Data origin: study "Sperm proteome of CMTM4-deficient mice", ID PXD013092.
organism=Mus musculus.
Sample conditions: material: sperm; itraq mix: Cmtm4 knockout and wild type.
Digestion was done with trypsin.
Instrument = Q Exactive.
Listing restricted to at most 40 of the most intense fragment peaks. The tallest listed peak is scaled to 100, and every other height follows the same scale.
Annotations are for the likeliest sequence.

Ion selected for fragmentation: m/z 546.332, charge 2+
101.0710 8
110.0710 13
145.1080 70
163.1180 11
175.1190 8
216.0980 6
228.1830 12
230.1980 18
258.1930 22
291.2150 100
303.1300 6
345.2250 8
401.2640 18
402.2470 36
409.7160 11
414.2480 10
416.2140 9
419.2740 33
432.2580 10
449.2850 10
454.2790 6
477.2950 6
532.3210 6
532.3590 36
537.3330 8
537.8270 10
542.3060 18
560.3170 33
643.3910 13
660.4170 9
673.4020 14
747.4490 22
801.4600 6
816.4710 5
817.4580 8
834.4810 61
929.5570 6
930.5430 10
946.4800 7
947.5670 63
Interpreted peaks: 291.2150 [y1 +K(itraq4)], 419.2740 [y2 +Q], 532.3590 [y3 +L], 660.4170 [y4 +Q], 747.4490 [y5 +S], 834.4810 [y6 +S], 258.1930 [b1 +(itraq4)-L], 345.2250 [b2 +S], 432.2580 [b3 +S], 560.3170 [b4 +Q], 673.4020 [b5 +L], 801.4600 [b6 +Q], 401.2640 [y2-H2O], 402.2470 [y2-NH3], 643.3910 [y4-NH3], 816.4710 [y6-H2O], 817.4580 [y6-NH3], 414.2480 [b3-H2O], 542.3060 [b4-H2O], 230.1980 [a1], 532.3210 [a4], 537.3330 [p-H2O^2], 537.8270 [p-NH3^2], 216.0980 [int. SQ], 303.1300 [int. SSQ], 416.2140 [int. SSQL], 101.0710 [Imm-Q], 145.1080 [whole tag]
Suggested sequence: (itraq4)-LSSQLQK(itraq4) (good)
Mods: an iTRAQ 4-plex tag on the N-terminus and an iTRAQ 4-plex tag on K7
Elemental formula: C42[13C]6H86N12[15N]2O14
Backbone bonds with an ion: 6 of 6
Order taken from the database: none